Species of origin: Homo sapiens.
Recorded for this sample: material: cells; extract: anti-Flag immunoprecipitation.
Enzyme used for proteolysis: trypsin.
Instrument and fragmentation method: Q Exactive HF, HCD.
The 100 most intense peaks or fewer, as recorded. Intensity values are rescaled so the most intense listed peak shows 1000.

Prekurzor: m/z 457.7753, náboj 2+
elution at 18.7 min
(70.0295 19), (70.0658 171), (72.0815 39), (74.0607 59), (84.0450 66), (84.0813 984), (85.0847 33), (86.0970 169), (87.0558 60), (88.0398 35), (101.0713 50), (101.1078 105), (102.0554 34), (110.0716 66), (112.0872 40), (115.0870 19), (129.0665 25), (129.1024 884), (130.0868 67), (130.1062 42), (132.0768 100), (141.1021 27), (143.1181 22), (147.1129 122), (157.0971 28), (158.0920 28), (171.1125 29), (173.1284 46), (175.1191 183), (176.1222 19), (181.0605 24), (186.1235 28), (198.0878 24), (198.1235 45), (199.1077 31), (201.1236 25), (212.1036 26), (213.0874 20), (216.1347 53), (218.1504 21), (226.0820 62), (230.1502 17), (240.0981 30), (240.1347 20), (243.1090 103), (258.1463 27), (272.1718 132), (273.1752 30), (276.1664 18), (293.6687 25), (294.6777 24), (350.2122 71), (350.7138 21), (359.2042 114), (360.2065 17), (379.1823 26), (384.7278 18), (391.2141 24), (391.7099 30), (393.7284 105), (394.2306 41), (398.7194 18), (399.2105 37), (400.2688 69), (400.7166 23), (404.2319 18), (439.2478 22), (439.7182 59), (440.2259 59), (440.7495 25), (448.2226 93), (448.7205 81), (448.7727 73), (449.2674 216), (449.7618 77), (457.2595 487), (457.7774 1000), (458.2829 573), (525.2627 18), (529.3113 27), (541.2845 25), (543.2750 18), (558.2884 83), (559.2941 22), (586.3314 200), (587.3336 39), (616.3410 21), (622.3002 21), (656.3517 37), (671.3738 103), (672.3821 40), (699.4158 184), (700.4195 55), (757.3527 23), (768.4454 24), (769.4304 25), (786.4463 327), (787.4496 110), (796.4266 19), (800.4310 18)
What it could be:
* KSLGEKPR (99%)
Modified residues: none
Monoisotopic mass: 913.5345 Da
Precursor mass error: +1.7 ppm
Source protein: Myb-binding protein 1A (MYBBP1A, Q9BQG0)
Protein's organism: Homo sapiens
Stretches of unproven order: none
Identified fragments:
457.7774 precursor++
84.0813 imm K-NH3
458.2829 precursor++ 13C
786.4463 y7
449.2674 precursor-NH3++
586.3314 y5
699.4158 y6
175.1191 y1
70.0658 imm P
86.0970 imm L/I
272.1718 y2
787.4496 y7 13C
101.1078 a1
393.7284 y7++
448.7727 precursor-H2O++
350.2122 y6++
400.2688 y3
84.0450 imm E-H2O
700.4195 y6 13C
216.1347 b2
198.1235 b2-H2O
394.2306 y7++ 13C
112.0872 imm R-NH3
587.3336 y5 13C
102.0554 imm E
85.0847 imm K-NH3 13C
199.1077 b2-NH3
273.1752 y2 13C
158.0920 y1-NH3
529.3113 y4
258.1463 b5++
293.6687 y5++
769.4304 y7-NH3
768.4454 y7-H2O
350.7138 y6++ 13C
176.1222 y1 13C
384.7278 y7-H2O++